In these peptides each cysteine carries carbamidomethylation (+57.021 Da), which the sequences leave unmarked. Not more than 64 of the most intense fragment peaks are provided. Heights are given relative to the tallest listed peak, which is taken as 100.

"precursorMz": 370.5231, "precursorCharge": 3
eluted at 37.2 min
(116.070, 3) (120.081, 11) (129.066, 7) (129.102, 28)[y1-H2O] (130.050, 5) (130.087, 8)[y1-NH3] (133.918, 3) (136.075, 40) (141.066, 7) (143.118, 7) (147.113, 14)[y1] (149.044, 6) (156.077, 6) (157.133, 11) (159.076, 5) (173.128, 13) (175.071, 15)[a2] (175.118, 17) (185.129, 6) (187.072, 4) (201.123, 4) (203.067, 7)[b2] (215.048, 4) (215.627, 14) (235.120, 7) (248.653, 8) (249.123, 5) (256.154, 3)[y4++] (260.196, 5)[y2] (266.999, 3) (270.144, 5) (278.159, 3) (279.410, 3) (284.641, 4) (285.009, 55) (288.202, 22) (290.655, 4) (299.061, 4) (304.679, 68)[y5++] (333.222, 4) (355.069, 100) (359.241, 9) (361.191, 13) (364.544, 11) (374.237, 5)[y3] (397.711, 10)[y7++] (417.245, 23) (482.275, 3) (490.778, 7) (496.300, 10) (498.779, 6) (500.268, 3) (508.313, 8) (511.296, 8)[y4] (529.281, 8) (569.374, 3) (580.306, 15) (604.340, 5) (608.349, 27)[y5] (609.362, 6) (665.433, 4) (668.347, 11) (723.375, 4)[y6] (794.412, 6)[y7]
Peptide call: DSIADPHNLK
Confidence in the match: 99%
Runners-up: -
Molecular formula: C47H76N14O17
Calculated mass: 1108.5513 Da
Error: -3.4 ppm
Share of listed intensity explained: 28%
Bonds covered: 8 of 9
Protein match: Oxaloacetate tautomerase FAHD2A, mitochondrial (I79_003478, G3H030)
Likely interfering peptide: KMTPAYEIR, charge 3, m/z 370.20; its peaks: y1 175.12, y2 288.20, b3 361.19, y3 417.25, b5 529.28, y4 580.31

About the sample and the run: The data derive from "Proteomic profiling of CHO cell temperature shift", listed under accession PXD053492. Sample from Cricetulus griseus. The sample: strain: CHO-K1 (monoclonal antibody producing); material: cells; medium: SFM-II; treatment: temperature shift to 31 °C. The peptides come from proteins digested with trypsin. These are HCD spectra acquired on Orbitrap Eclipse.